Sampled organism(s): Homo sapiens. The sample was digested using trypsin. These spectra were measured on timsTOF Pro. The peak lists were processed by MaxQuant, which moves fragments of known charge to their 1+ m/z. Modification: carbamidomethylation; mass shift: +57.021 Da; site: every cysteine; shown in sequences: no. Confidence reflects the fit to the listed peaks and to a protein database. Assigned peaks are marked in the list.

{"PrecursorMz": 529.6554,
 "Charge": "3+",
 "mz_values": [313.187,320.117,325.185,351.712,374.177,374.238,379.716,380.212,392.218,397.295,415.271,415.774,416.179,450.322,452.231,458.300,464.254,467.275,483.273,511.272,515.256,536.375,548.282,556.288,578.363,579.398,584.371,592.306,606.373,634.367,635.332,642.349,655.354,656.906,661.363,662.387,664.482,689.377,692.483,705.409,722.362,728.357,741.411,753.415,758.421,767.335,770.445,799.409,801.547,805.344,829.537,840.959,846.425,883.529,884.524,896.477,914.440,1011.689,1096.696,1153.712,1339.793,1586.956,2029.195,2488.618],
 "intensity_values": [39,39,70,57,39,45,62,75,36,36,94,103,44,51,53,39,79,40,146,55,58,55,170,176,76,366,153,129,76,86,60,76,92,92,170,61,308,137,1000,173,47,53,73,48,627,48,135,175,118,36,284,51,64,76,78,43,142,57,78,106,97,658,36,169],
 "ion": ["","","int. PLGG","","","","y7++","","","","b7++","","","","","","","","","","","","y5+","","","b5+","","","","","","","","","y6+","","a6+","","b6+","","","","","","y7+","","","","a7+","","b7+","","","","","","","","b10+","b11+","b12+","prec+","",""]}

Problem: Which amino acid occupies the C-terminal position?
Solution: The residue is lysine (K).

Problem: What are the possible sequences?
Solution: RPVLLLHPLGGWTK
Chance of being right: 99%

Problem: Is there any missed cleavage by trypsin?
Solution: No missed sites.